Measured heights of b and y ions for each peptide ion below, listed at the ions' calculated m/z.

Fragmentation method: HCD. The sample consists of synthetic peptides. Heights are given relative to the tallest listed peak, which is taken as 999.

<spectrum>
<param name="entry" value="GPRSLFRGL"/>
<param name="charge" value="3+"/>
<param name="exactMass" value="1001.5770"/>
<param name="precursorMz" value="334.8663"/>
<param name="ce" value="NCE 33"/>
<mz_values>132.1019 155.0815 156.0949 189.1234 199.6110 246.6501 311.1826 345.2245 398.2146 407.7378 424.7587 436.2485 473.2851 492.2929 511.2987 605.3770 658.3671 692.4090</mz_values>
<intensity_values>39 26 17 36 7 9 101 279 141 53 178 7 161 999 72 67 16 80</intensity_values>
<label>"y1" "b2" "b3^2+" "y2" "b4^2+" "y4^2+" "b3" "y3" "b4" "b7^2+" "y7^2+" "b8^2+" "y8^2+" "y4" "b5" "y5" "b6" "y6"</label>
</spectrum>

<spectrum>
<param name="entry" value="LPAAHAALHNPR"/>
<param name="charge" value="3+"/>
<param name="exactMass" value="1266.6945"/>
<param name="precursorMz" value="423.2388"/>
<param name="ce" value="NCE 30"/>
<mz_values>175.1190 211.1441 262.1404 272.1717 316.6794 318.6824 386.2146 389.7196 458.2490 493.7676 523.2736 529.2861 577.8125 632.3515 636.3576 707.3947 778.4318 915.4908</mz_values>
<intensity_values>94 77 126 116 31 34 430 50 423 357 251 677 999 178 112 173 201 48</intensity_values>
<label>"y1" "b2" "y4^2+" "y2" "b7^2+" "y5^2+" "y3" "y7^2+" "y8^2+" "y9^2+" "y4" "y10^2+" "y11^2+" "b7" "y5" "y6" "y7" "y8"</label>
</spectrum>

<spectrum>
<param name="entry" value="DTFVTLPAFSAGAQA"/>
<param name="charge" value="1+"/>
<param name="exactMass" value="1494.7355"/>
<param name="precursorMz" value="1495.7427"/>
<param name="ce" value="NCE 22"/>
<mz_values>651.3097 677.3505 819.3995 932.4836 992.5088 1033.5312 1079.5408 1132.5997 1150.5779 1207.5994 1278.6365 1406.6951</mz_values>
<intensity_values>52 179 999 98 126 90 45 113 50 29 105 99</intensity_values>
<label>"y7" "b6" "y9" "y10" "b9" "y11" "b10" "y12" "b11" "b12" "b13" "b14"</label>
</spectrum>

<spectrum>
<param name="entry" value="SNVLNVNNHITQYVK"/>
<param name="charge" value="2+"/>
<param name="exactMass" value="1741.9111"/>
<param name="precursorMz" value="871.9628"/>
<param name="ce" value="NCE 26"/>
<mz_values>147.1128 202.0822 246.1812 301.1506 409.2445 414.2347 528.2776 537.3031 608.3276 627.3461 638.3508 665.3491 667.8442 721.8912 749.3759 751.4349 771.4254 798.9101 828.4468 855.4319 888.4938 992.4908 1002.5367 1105.5748 1116.5796 1206.6226 1215.6481 1329.6909 1334.6812 1442.7750 1497.7445 1596.8129</mz_values>
<intensity_values>248 625 262 999 222 253 147 121 113 304 419 439 123 750 316 122 507 127 97 116 227 159 245 269 914 103 450 980 167 323 259 230</intensity_values>
<label>"y1" "b2" "y2" "b3" "y3" "b4" "b5" "y4" "y10^2+" "b6" "y5" "y11^2+" "b12^2+" "y12^2+" "b13^2+" "y6" "y13^2+" "b14^2+" "y14^2+" "b8" "y7" "b9" "y8" "b10" "y9" "b11" "y10" "y11" "b12" "y12" "b13" "b14"</label>
</spectrum>

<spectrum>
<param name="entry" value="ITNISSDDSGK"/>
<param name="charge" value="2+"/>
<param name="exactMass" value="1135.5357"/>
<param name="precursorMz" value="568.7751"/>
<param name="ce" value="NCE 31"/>
<mz_values>147.1128 204.1343 215.1390 291.1663 329.1819 404.6878 406.1932 442.2660 461.7093 512.2331 521.2202 529.2980 608.2522 695.2842 808.3683 922.4113 1023.4589</mz_values>
<intensity_values>56 48 235 150 206 14 147 30 8 19 91 12 257 999 284 563 290</intensity_values>
<label>"y1" "y2" "b2" "y3" "b3" "y8^2+" "y4" "b4" "y9^2+" "y10^2+" "y5" "b5" "y6" "y7" "y8" "y9" "y10"</label>
</spectrum>

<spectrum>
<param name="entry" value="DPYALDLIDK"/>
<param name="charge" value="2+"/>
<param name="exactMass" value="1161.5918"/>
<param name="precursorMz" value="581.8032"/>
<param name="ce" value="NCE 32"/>
<mz_values>147.1128 213.0870 262.1397 358.7131 375.2238 376.1503 447.1874 475.7633 488.3079 524.2897 560.2715 603.3348 675.2985 716.4189 787.4560 901.4666 950.5193 1016.4935 1047.5721</mz_values>
<intensity_values>130 605 439 8 231 471 271 18 266 368 97 350 63 716 999 14 583 3 15</intensity_values>
<label>"y1" "b2" "y2" "y6^2+" "y3" "b3" "b4" "y8^2+" "y4" "y9^2+" "b5" "y5" "b6" "y6" "y7" "b8" "y8" "b9" "y9"</label>
</spectrum>